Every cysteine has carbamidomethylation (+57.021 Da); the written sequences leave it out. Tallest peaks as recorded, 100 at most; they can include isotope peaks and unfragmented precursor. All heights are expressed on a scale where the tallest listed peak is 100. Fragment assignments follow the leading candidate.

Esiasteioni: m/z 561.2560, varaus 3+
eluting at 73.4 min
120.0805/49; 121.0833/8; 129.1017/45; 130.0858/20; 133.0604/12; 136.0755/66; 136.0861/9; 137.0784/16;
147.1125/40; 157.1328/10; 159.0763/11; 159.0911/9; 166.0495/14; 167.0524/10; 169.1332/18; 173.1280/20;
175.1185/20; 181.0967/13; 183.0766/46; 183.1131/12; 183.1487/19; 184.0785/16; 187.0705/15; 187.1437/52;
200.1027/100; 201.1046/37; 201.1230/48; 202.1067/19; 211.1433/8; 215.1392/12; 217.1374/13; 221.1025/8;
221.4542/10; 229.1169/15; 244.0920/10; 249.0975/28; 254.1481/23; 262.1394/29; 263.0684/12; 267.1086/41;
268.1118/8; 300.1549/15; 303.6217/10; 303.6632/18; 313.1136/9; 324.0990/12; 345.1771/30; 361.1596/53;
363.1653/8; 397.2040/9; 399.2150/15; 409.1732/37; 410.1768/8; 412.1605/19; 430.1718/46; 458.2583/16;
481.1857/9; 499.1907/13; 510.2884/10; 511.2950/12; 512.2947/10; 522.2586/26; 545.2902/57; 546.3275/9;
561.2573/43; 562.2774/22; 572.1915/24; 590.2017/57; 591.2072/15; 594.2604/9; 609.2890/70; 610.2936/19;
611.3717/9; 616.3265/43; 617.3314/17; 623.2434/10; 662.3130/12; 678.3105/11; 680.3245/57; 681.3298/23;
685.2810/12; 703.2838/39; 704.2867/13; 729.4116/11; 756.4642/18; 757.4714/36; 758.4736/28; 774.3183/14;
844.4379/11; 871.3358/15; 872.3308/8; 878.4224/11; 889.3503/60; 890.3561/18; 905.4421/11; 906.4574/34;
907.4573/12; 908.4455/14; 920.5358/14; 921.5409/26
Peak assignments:
ion	m/z
y1 +K	147.1125
y2 +D	262.1394
y3 +M(+15.99)	409.1732
y4 +L	522.2586
y5 +S	609.2890
y6 +A	680.3245
y7²⁺ +L	397.2040
y8 +D	908.4455
b2 +EH	267.1086
b3 +Y	430.1718
b4 +C	590.2017
b5 +L	703.2838
b6 +A	774.3183
b7 +D	889.3503
y1-H2O	129.1017
y1-NH3	130.0858
y3-CH4SO	345.1771
y4-CH4SO	458.2583
y5-CH4SO	545.2902
y6-CH4SO	616.3265
y6-H2O	662.3130
y7-CH4SO	729.4116
y8-CH4SO	844.4379
b2-H2O	249.0975
b3-H2O	412.1605
b4-H2O	572.1915
b5-H2O	685.2810
b7-H2O	871.3358
precursor³⁺	561.2573
int LAD	300.1549
imm(Y)	136.0755
imm(Y) isotope	137.0784
b2 isotope	268.1118
y3 isotope	410.1768
b4 isotope	591.2072
y5 isotope	610.2936
y6-CH4SO isotope	617.3314
y6 isotope	681.3298
b5 isotope	704.2867
b7 isotope	890.3561
Interpretation: EHYCLADLASLM(+15.99)DK (99%)
Modifications: oxidation on M12 | Elemental formula: C71H112N18O25S2 | Calculated monoisotopic mass: 1680.7487 Da | Share of listed intensity explained: 50% | From protein: Small ribosomal subunit protein mS27 (MRPS27, Q92552) | Species: Homo sapiens | Order not shown by the fragments: E1-H2

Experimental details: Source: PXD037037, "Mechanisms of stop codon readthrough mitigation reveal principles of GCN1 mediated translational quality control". Species listed for the study: Caenorhabditis elegans and Homo sapiens. Enzymatic digestion was performed using trypsin. Spectra were acquired by HCD fragmentation; the instrument was Q Exactive HF.